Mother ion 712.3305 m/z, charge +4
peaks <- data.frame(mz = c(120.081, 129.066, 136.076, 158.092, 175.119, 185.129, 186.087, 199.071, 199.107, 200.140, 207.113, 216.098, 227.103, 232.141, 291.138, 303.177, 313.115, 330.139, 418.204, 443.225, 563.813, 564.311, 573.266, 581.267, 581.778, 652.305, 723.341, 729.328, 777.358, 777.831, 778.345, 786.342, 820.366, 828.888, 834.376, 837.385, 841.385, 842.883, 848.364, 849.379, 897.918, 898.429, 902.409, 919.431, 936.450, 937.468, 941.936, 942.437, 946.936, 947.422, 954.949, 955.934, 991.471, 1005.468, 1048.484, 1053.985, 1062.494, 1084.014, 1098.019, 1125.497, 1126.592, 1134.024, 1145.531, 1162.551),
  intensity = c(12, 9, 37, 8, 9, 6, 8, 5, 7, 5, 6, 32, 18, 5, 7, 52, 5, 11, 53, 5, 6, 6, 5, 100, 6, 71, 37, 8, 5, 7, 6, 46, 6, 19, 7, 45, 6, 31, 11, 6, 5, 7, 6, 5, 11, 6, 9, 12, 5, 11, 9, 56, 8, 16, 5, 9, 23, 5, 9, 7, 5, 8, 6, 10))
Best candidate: TNNLQYNPVVFENLPEVNAAYDAGR and a calcium ion in place of two protons (+37.947 Da), position not fixed by the fragments
Estimated confidence: 90%
Labelled peaks:
ion	m/z
y1	175.12
y2	232.14
y3	303.18
y4	418.20
y5	581.27
y5²⁺	291.14
y6	652.31
y7	723.34
y8	837.39
y9	936.45
y11	1162.55
y11²⁺	581.78
b2	216.10
b3	330.14
b4	443.23
y1-NH3	158.09
y9-NH3	919.43
y11-NH3	1145.53
y11-NH3²⁺	573.27
y17-H2O²⁺	942.44
b2-NH3	199.07
b3-NH3	313.12
internal AG	129.07
internal NA	186.09
internal PE-CO	199.11
internal PE	227.10
immonium F	120.08
immonium Y	136.08

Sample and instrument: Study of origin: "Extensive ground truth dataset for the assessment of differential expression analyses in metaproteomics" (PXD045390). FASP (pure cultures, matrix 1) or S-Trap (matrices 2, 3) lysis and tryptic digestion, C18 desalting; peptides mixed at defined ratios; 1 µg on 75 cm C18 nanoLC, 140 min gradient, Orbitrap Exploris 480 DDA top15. Digestion enzyme: trypsin. The instrument in this experiment was Orbitrap Exploris 480; ions were fragmented by HCD.